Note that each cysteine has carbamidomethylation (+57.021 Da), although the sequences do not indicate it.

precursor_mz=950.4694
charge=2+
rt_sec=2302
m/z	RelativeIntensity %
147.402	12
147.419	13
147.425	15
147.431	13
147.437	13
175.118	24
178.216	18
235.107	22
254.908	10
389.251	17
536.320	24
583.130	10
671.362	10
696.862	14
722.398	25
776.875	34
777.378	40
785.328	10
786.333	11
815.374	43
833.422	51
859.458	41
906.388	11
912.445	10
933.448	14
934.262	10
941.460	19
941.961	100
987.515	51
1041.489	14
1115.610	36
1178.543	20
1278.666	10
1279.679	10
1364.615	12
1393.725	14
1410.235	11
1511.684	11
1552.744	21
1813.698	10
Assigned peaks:
y1: 175.12
b2: 235.11
y3: 389.25
y4: 536.32
y10^2+: 696.86
y5: 722.40
y11^2+: 776.88
y11^2+ isotope: 777.38
b6: 785.33
y12^2+: 833.42
y6: 859.46
precursor-H2O^2+: 941.46
precursor-NH3^2+: 941.96
y7: 987.52
b8: 1041.49
y8: 1115.61
b9: 1178.54
y9: 1278.67
y9 isotope: 1279.68
b10: 1364.62
b11: 1511.68
y11: 1552.74
Match: SFICNYKQHWFTIR
Match probability: 0.99
Modified residues: only the fixed ones; Order taken from the database: S1-F2, T12-I13

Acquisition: Sample details: run type: standard. Fragmented by HCD. No biological sample was used; the peptides were synthesised.